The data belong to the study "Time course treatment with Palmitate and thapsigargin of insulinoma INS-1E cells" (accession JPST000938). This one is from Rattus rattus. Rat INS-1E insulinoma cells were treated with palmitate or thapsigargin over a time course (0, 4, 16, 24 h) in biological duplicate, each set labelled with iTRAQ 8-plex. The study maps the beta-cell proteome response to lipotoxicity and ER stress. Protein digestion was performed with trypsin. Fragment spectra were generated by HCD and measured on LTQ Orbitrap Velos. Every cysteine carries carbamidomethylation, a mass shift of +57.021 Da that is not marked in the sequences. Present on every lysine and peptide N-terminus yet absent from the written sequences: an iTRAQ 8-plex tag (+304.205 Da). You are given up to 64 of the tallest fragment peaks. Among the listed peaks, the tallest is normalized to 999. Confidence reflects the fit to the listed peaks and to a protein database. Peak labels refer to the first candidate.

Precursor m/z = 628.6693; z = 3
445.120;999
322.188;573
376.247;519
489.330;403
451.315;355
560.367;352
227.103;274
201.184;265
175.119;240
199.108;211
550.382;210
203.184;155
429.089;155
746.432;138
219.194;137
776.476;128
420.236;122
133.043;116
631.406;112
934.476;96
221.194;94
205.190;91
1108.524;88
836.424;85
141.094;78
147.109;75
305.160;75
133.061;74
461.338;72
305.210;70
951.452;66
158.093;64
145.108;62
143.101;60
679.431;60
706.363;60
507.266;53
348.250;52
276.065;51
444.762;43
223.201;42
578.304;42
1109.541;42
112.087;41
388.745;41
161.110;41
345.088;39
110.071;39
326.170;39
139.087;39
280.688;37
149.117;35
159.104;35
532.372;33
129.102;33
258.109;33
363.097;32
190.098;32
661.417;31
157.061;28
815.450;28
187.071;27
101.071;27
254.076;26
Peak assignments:
mz,ion
133.043,imm C(cam)
258.109,internal-AAD
305.210,cleaved tag
326.170,internal-PEV
345.088,internal-DCS-H2O
348.250,a1
363.097,internal-DCS
376.247,b1
388.745,y4^2+
451.315,y1
461.338,a2
489.330,b2
532.372,a3
550.382,y2
560.367,b3
631.406,b4
661.417,y3-H2O
679.431,y3
746.432,b5
776.476,y4
1108.524,b8
1109.541,b8 isotope
Likeliest peptide: ALAADCSDPEVK (0.99)
PTMs: only the fixed ones
Elemental formula: C66[13C]14H134N20[15N]2O27S
Calculated monoisotopic mass: 1882.9920 Da
Intensity explained: 38%
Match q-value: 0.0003
Precursor neutral mass: 1882.986 Da
Another precursor seems to contribute: DSAQLDFR, 2+, precursor 628.33. Ions: y1 175.119, y2 322.188, b2 507.266, b3 578.304, b4 706.363, y7 836.424, b6 934.476